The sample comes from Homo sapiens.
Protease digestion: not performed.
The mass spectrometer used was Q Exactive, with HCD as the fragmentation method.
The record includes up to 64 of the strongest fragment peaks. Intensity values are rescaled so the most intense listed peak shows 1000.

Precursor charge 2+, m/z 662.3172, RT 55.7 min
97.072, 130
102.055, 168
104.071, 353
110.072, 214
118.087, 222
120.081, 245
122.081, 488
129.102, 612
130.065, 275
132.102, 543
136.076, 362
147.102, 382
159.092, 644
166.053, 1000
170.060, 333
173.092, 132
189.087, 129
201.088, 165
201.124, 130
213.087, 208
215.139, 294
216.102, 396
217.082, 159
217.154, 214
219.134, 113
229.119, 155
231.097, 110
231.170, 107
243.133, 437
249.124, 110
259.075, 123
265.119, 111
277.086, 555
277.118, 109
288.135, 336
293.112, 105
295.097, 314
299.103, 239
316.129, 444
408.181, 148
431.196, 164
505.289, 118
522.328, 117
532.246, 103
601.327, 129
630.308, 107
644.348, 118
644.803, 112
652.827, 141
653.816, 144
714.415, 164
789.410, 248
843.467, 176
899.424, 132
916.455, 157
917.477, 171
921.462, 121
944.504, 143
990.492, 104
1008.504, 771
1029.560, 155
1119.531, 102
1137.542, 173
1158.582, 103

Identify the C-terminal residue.
Methionine, M.

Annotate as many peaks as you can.
166.05,y1 +M(+15.99)
295.10,y2 +E
408.18,y3 +L
921.46,y8
1008.50,y9 +S
1137.54,y10 +E
316.13,b2 +WE
916.46,b8
1158.58,b10 +LE
231.10,y2-CH4SO
277.09,y2-H2O
944.50,y9-CH4SO
990.49,y9-H2O
1119.53,y10-H2O
899.42,b8-NH3
288.14,a2
102.06,immonium E
159.09,immonium W

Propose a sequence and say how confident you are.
{"WESSNKALLEM(+15.99)": "99%"}

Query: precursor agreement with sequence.
The mass error is +1.7 ppm, as the calculated m/z is 662.3161.

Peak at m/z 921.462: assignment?
m/z 921.462, ion y8, the last 8 residues (SNKALLEM), charge 1+.

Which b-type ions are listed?
b2, b8 and b10.

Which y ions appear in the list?
y1, y2, y3, y8, y9 and y10.